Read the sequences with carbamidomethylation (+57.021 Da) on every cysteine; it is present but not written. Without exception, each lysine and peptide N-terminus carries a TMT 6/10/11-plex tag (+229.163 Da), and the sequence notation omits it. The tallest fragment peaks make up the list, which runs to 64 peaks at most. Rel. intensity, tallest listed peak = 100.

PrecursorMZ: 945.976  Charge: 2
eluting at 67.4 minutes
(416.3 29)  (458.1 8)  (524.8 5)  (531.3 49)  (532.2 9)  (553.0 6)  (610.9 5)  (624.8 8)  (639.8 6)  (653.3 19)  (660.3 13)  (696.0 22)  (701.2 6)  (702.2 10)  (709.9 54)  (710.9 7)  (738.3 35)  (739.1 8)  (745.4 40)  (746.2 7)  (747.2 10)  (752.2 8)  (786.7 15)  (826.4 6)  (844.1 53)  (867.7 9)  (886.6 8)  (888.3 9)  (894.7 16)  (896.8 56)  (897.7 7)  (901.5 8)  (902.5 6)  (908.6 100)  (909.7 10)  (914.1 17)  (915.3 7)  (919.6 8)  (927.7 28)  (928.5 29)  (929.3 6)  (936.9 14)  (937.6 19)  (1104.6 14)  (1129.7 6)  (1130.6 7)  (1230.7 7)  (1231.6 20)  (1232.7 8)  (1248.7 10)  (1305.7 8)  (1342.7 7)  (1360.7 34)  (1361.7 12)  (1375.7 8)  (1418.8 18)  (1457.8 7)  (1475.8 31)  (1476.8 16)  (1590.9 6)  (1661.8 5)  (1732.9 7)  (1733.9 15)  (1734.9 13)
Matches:
#1 ADDESKGSGLGPNEG, 99%
Modifications: only the fixed ones
Molecular formula: C72[13C]8H129N19[15N]2O31
Backbone bonds with an ion: 11 of 14
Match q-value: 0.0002
From protein: Protein AHNAK2 (AHNAK2, Q8IVF2)
Species: Homo sapiens
Precursor neutral mass: 1889.937 Da
Assignments: b2 or y4 416.3 | b3 531.3 | b3 isotope 532.2 | b8 2+ 624.8 | b9 2+ 653.3 | b4 660.3 | b10 2+ 709.9 | y13 2+ or b11 2+ 738.3 | b5 747.2 | b13 2+ 844.1 | b14 2+ 908.6 | p-H2O 2+ 936.9 | b6 1104.6 | b8-H2O 1230.7 | y11 1231.6 | y11 isotope 1232.7 | b8 1248.7 | b9 1305.7 | y12-H2O 1342.7 | y12 1360.7 | y12 isotope 1361.7 | b10 1418.8 | y13 1475.8 | y13 isotope 1476.8 | y14 1590.9

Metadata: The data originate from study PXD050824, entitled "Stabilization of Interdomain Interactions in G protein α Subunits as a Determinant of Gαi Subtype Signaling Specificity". Material from Homo sapiens was analysed. Enzyme: trypsin. The fragmentation method was CID, and the measurements were made on Orbitrap Fusion. Fragment m/z values are accurate only to about 0.5.